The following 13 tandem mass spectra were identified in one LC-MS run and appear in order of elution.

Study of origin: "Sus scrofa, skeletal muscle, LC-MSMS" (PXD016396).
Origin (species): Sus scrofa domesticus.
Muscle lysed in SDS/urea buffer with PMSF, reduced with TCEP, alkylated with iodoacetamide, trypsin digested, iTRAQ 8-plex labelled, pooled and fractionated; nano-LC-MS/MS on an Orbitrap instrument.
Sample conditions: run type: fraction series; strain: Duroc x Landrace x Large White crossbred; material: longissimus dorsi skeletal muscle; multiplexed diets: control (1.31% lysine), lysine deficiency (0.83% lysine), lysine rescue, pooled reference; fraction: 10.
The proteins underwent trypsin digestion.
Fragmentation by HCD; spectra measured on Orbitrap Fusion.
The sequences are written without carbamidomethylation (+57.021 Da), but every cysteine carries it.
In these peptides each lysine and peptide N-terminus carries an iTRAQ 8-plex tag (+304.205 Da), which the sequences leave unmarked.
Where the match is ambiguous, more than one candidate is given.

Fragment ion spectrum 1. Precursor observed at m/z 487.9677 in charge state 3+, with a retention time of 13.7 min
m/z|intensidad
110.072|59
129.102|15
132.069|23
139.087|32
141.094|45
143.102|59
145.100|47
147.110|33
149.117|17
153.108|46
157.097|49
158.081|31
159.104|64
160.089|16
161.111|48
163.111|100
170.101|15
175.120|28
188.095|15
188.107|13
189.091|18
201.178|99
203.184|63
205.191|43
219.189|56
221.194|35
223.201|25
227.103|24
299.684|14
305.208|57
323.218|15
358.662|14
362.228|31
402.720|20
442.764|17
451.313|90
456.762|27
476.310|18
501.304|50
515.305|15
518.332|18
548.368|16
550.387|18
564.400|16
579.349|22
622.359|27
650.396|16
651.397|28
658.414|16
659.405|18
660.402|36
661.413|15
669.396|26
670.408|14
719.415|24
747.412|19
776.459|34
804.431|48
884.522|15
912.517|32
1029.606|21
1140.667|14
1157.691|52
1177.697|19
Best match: GRPAPEVK 95%
Chemical formula: C51[13C]14H112N18[15N]2O17; Monoisotopic mass: 1460.8925 Da
Fragment matches:
451.313: y1
550.387: y2
362.228: b1
518.332: b2
912.517: b6
456.762: b6++
661.413: y3-H2O
501.304: b2-NH3
299.684: b3-NH3++
669.396: b4-NH3
884.522: a6

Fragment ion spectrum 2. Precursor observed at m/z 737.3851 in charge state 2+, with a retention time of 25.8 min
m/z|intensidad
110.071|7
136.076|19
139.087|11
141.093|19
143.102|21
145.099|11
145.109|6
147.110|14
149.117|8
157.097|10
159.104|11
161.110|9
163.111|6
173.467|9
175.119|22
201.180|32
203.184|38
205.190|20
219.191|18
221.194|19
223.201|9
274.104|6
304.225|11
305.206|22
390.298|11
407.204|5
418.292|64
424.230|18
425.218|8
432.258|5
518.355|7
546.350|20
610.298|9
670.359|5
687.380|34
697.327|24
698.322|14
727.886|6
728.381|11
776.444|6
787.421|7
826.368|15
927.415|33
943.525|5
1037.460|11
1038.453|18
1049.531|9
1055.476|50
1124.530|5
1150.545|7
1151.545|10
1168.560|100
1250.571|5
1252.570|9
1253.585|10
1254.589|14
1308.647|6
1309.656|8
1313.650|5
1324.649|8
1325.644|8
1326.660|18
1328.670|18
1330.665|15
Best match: LQTESGEYSR 90%
Chemical formula: C55[13C]7H100N17[15N]O23; Monoisotopic mass: 1472.7414 Da
Fragment matches:
175.119: y1
425.218: y3
698.322: y6
418.292: b1
546.350: b2
776.444: b4
1049.531: b7
407.204: y3-H2O
1038.453: y9-H2O
390.298: a1
518.355: a2
728.381: precursor-H2O++
274.104: int(ESG)
136.076: Imm-Y

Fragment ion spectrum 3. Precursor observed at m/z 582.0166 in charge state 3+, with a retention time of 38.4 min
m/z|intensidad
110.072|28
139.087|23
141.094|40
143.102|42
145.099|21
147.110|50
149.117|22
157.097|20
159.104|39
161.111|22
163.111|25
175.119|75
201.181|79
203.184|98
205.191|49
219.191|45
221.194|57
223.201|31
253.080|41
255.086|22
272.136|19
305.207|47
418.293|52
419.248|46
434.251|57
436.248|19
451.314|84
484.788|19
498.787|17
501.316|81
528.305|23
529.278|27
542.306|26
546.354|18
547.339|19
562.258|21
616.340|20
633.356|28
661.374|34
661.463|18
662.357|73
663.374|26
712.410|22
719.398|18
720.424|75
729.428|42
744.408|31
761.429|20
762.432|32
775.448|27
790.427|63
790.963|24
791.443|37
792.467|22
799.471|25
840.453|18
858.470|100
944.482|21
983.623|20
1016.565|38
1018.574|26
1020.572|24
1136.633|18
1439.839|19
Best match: NWRPPQPIK 90%
Chemical formula: C67[13C]14H130N22[15N]2O18; Monoisotopic mass: 1743.0405 Da
Fragment matches:
451.314: y1
661.463: y3
983.623: y6
419.248: b1
761.429: b3
542.306: b6++
744.408: b3-NH3

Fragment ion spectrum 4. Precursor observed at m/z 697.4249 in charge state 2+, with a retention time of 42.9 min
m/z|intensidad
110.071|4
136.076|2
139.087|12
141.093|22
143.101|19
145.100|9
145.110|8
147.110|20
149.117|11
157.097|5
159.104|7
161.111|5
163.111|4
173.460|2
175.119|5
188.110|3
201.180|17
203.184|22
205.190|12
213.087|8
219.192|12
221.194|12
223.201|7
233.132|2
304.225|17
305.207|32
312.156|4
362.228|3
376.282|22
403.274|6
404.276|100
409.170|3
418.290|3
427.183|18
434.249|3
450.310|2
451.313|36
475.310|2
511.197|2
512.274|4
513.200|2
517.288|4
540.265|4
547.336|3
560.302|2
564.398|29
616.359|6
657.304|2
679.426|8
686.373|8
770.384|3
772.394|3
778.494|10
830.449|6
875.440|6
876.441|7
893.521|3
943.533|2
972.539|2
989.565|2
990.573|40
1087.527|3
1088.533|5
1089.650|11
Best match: VPDVDIK 99%
Chemical formula: C49[13C]14H108N14[15N]2O18; Monoisotopic mass: 1392.8438 Da
Fragment matches:
451.313: y1
564.398: y2
679.426: y3
778.494: y4
893.521: y5
990.573: y6
404.276: b1
616.359: b3
830.449: b5
943.533: b6
376.282: a1
312.156: int(PDV)
427.183: int(PDVD)
540.265: int(PDVDI)

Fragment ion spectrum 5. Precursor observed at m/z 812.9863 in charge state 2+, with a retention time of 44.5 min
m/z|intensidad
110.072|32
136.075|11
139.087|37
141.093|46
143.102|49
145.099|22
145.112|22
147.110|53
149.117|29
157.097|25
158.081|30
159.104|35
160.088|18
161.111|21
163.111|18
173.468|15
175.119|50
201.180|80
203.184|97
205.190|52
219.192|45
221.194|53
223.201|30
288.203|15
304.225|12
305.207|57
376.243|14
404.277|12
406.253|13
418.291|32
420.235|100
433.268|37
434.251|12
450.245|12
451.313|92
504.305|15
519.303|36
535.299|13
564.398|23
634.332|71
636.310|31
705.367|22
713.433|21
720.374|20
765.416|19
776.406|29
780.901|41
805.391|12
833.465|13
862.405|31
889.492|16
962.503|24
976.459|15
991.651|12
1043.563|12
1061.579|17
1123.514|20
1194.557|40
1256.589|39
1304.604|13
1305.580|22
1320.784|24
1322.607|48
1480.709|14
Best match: TEANLEVLK 90%
Chemical formula: C58[13C]14H125N17[15N]2O22; Monoisotopic mass: 1623.9657 Da
Fragment matches:
451.313: y1
564.398: y2
406.253: b1
535.299: b2
720.374: b4
833.465: b5
962.503: b6
1061.579: b7
1043.563: b7-H2O
Probable co-eluting peptide: QAFNPEGEFQR, charge 2, m/z 813.91; its peaks: y1 175.119, y3 450.245, b2 504.305, b4 765.416, y7 862.405, y9 1123.514

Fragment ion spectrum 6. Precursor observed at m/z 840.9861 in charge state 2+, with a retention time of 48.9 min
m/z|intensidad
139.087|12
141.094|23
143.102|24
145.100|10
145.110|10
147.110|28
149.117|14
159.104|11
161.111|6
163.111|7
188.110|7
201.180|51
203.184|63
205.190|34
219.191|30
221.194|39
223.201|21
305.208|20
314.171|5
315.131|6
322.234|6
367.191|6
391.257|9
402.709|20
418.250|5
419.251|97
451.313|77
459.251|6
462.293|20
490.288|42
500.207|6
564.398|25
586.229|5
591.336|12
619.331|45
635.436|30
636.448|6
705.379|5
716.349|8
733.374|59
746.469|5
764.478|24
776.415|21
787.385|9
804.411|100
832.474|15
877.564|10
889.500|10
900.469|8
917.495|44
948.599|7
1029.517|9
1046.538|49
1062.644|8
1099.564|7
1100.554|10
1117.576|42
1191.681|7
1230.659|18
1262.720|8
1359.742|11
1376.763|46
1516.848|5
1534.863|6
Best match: NAENAIEALK 99%
Chemical formula: C59[13C]14H125N19[15N]2O23; Monoisotopic mass: 1679.9668 Da
Fragment matches:
451.313: y1
564.398: y2
635.436: y3
764.478: y4
877.564: y5
948.599: y6
1062.644: y7
1191.681: y8
1262.720: y9
419.251: b1
490.288: b2
619.331: b3
733.374: b4
804.411: b5
917.495: b6
1046.538: b7
1117.576: b8
1230.659: b9
746.469: y4-H2O
716.349: b4-NH3
787.385: b5-NH3
900.469: b6-NH3
1029.517: b7-NH3
1099.564: b8-H2O
1100.554: b8-NH3
391.257: a1
462.293: a2
591.336: a3
705.379: a4
776.415: a5
889.500: a6
832.474: precursor-NH3++
314.171: int(AIE)
315.131: int(AEN)

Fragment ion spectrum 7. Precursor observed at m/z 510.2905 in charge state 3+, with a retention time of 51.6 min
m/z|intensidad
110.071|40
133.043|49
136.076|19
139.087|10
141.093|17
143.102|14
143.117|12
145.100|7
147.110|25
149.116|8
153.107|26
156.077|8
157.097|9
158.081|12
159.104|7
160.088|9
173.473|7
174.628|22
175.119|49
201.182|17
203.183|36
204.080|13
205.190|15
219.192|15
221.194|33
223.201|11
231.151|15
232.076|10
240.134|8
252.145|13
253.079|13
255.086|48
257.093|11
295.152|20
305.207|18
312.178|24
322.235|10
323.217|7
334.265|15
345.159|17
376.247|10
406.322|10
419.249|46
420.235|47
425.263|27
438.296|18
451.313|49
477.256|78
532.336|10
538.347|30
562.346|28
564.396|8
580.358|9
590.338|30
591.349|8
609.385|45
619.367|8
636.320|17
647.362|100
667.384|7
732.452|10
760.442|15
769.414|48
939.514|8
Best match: DGLGLCALIHR 99%
Chemical formula: C59[13C]7H113N20[15N]O18S; Monoisotopic mass: 1527.8498 Da; Protein match: Actinin alpha 2 (ACTN2, A0A8D1QD64); Protein's organism: Sus scrofa
Fragment matches:
175.119: y1
312.178: y2
425.263: y3
538.347: y4
609.385: y5
769.414: y6
939.514: y8
420.235: b1
477.256: b2
590.338: b3
647.362: b4
760.442: b5
295.152: y2-NH3
562.346: a3
619.367: a4
732.452: a5
204.080: int(CA-CO)
232.076: int(CA)
345.159: int(LCA)
110.071: Imm-H
133.043: Imm-C(cam)

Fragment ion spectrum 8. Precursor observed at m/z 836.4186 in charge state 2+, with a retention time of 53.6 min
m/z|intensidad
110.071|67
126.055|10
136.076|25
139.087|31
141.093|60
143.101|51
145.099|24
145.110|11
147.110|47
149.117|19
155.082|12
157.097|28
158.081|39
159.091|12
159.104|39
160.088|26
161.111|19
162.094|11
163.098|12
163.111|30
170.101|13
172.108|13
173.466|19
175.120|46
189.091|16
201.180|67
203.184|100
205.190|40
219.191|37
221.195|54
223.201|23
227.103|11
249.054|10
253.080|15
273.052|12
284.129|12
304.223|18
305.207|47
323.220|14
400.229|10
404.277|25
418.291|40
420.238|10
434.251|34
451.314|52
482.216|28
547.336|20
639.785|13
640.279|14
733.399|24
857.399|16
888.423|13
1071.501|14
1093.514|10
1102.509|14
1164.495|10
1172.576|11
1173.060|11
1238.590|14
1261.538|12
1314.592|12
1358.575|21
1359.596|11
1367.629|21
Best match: ETLEQGLDFCR 90%
Chemical formula: C64[13C]7H114N19[15N]O24S; Monoisotopic mass: 1670.8241 Da
Fragment matches:
175.120: y1
482.216: y3
1238.590: y10
434.251: b1

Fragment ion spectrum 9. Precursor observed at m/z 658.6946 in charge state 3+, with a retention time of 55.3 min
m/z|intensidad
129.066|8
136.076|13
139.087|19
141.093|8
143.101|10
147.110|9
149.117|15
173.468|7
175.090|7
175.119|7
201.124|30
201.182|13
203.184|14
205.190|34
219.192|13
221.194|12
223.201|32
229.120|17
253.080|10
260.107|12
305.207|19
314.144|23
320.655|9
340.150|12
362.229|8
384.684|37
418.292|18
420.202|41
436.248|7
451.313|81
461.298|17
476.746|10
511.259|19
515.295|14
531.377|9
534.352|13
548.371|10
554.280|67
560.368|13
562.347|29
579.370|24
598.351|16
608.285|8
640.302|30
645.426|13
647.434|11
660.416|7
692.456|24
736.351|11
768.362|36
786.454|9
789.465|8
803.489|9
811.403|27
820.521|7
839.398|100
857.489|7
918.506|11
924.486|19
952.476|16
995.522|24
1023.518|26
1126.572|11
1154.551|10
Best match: LIEEEAQASAIPVGSR 90%
Chemical formula: C78[13C]7H144N23[15N]O29; Monoisotopic mass: 1973.0736 Da; Protein match: Tubulin-folding cofactor B (TBCB, Q8HXL4); Protein's organism: Sus scrofa
Fragment matches:
175.119: y1
515.295: y5
786.454: y8
857.489: y9
418.292: b1
531.377: b2
660.416: b3
789.465: b4
918.506: b5

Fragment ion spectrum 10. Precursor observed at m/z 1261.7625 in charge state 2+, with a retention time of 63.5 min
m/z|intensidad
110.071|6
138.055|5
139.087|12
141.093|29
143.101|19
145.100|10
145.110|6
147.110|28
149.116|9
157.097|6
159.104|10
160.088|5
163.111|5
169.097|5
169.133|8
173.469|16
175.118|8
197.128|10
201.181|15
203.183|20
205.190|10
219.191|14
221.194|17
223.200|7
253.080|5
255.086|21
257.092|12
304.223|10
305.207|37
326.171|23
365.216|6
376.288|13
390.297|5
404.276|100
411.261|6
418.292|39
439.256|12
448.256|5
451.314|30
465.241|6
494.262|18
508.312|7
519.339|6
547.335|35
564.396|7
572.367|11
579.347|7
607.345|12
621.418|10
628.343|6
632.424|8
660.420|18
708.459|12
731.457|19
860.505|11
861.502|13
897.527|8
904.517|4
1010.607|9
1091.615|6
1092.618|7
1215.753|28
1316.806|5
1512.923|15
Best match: VPAPVEIPVTPPTLVSGLK 99%
Chemical formula: C104[13C]14H200N26[15N]2O31; Monoisotopic mass: 2521.5345 Da
Fragment matches:
451.314: y1
564.396: y2
621.418: y3
708.459: y4
1215.753: y9
1316.806: y10
1512.923: y12
404.276: b1
572.367: b3
897.527: b6
1010.607: b7
376.288: a1
365.216: int(PAPV)
508.312: int(PPTLV)

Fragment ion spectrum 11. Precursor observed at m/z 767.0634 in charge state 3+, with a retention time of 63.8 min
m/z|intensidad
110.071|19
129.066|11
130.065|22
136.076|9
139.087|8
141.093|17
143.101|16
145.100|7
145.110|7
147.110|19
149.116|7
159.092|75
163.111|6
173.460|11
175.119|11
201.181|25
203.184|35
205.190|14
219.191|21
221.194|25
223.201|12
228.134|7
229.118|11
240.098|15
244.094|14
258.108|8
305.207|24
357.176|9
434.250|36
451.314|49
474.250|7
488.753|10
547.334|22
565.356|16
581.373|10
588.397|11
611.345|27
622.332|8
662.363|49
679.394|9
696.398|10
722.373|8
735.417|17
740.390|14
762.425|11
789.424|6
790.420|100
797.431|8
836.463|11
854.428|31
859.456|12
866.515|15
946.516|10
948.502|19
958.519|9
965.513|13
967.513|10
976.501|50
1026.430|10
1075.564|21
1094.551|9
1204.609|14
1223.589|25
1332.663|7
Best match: ELDQWVEQLNECK 99%
Chemical formula: C86[13C]14H159N25[15N]2O32S; Monoisotopic mass: 2298.1776 Da
Fragment matches:
451.314: y1
611.345: y2
740.390: y3
854.428: y4
967.513: y5
434.250: b1
547.334: b2
662.363: b3
790.420: b4
976.501: b5
1075.564: b6
1204.609: b7
1332.663: b8
722.373: y3-H2O
762.425: a4
948.502: a5
228.134: int(LN)
229.118: int(LD)
240.098: int(EQ-H2O)
244.094: int(DQ)
258.108: int(EQ)
357.176: int(LDQ)
159.092: Imm-W
Probable co-eluting peptide: SETITEEELVGLMNK, charge 3, m/z 767.75; its peaks: y2 565.356, b3 622.332, y3 696.398, b4 735.417, b5 836.463, b7 1094.551, b8 1223.589

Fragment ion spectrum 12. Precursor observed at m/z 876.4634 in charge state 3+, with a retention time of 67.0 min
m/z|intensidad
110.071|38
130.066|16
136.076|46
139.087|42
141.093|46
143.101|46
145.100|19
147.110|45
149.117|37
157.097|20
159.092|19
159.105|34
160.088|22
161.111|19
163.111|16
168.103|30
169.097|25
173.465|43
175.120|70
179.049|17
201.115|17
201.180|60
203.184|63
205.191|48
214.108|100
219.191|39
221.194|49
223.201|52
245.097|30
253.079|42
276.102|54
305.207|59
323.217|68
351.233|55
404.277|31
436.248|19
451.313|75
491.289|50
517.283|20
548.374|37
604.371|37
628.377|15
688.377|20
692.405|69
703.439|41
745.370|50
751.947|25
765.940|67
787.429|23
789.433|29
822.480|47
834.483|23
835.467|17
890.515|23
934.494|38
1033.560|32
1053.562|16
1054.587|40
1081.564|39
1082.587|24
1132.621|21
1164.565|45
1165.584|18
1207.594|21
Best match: WVDTQVVLAM(+15.99)PYDTPVPGYR 90%
Chemical formula: C114[13C]7H183N28[15N]O34S; Monoisotopic mass: 2626.3408 Da
Fragment matches:
175.120: y1
688.377: y6
789.433: y7
1164.565: y10
491.289: b1
934.494: b5
1033.560: b6
1132.621: b7
136.076: Imm-Y
159.092: Imm-W

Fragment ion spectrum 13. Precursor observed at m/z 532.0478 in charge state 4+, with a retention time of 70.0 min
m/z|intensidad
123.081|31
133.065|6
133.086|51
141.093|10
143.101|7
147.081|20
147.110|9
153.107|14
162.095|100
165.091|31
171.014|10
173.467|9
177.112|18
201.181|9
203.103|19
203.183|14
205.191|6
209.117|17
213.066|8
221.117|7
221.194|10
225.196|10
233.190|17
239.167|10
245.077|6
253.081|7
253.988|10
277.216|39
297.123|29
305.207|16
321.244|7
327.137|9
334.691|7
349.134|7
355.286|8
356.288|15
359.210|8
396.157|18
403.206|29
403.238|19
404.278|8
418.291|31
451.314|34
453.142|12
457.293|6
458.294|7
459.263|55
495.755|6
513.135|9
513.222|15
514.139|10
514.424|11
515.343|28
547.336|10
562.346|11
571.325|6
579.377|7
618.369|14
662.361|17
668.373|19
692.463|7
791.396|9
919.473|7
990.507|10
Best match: IEDEQALAMQLQK 90%
Chemical formula: C78[13C]14H157N23[15N]2O29S; Monoisotopic mass: 2124.1710 Da
Fragment matches:
451.314: y1
579.377: y2
692.463: y3
418.291: b1
547.336: b2
662.361: b3
791.396: b4
919.473: b5
990.507: b6
562.346: y2-NH3